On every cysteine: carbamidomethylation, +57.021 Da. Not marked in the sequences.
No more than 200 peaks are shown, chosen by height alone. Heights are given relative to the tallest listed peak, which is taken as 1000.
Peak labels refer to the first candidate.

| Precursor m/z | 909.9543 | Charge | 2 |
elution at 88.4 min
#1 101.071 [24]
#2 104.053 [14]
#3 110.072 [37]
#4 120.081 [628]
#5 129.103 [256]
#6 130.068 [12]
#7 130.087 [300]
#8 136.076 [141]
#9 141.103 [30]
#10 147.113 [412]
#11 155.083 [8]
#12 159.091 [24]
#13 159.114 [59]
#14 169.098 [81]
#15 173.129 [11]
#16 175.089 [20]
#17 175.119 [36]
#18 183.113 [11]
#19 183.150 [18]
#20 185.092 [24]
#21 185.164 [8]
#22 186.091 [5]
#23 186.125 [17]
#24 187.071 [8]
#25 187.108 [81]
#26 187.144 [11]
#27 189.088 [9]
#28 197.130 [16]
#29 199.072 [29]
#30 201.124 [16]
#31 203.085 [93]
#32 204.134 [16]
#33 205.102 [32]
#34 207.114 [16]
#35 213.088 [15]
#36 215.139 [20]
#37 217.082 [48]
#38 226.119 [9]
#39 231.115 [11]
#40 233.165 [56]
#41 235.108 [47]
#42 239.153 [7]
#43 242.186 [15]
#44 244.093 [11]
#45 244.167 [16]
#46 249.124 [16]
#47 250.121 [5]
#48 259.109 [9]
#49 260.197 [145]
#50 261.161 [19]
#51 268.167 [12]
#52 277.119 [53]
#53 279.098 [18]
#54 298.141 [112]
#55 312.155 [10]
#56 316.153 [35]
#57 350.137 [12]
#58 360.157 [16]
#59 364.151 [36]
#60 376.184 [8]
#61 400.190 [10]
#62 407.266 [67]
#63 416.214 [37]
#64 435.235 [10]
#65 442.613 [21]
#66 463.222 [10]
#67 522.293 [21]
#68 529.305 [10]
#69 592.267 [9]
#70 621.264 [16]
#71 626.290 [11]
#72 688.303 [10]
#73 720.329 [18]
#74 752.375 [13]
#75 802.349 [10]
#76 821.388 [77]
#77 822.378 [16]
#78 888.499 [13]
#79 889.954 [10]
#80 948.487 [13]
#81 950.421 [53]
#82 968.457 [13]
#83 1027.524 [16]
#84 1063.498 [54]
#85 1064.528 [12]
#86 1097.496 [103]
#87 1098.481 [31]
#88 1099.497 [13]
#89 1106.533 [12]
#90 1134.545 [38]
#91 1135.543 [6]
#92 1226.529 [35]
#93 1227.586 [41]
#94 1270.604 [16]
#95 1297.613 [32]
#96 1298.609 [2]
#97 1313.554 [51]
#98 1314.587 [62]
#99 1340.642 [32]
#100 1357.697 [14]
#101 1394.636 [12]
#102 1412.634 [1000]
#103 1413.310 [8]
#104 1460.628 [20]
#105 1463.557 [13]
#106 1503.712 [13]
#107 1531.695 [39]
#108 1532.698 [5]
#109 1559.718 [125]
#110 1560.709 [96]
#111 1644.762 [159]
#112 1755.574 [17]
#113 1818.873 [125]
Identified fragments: y1 147.113, y2 260.197, y3 407.266, y4 522.293, y8 1027.524, y12++ 752.375, b2 187.108, b3 316.153, b4 463.222, b5 592.267, b8 948.487, b9 1063.498, b10 1134.545, b11 1297.613, b12 1412.634, b13 1559.718, y1-H2O 129.103, y1-NH3 130.087, y2-H2O 242.186, b2-H2O 169.098, b3-H2O 298.141, b12-H2O 1394.636, a2 159.114, internal TV-CO 173.129, internal TV-H2O 183.113, internal DA 187.071, internal SE-CO 189.088, internal SE-H2O 199.072, internal TV 201.124, internal AY-CO 207.114, internal SE 217.082, internal FI-CO 233.165, internal AY 235.108, internal EF-CO 249.124, internal EF-H2O 259.109, internal FI 261.161, internal EF 277.119, internal YD 279.098, internal DAY 350.137, internal SEF 364.151, Imm-F 120.081, Imm-Y 136.076, b10 13C 1135.543, b11 13C 1298.609, b13 13C 1560.709
Peptide: VSEFETVRDAYDFIK
Confidence: 0.99
Competing matches: -
Mods: none
Molecular formula: C83H123N19O27
Share of listed intensity explained: 71%
Protein match: Acyl carrier protein (acpP, A0AA87TFZ2)
Residues: 60-74
Neutral mass: 1817.894 Da
Residues the ladder does not order: V1-S2, T6-V7

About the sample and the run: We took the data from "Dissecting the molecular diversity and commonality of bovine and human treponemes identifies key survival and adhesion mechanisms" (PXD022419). Conditions of this sample: organism: Treponema sp. T19; material: cell pellet. The proteins underwent trypsin digestion. MS used: Q Exactive.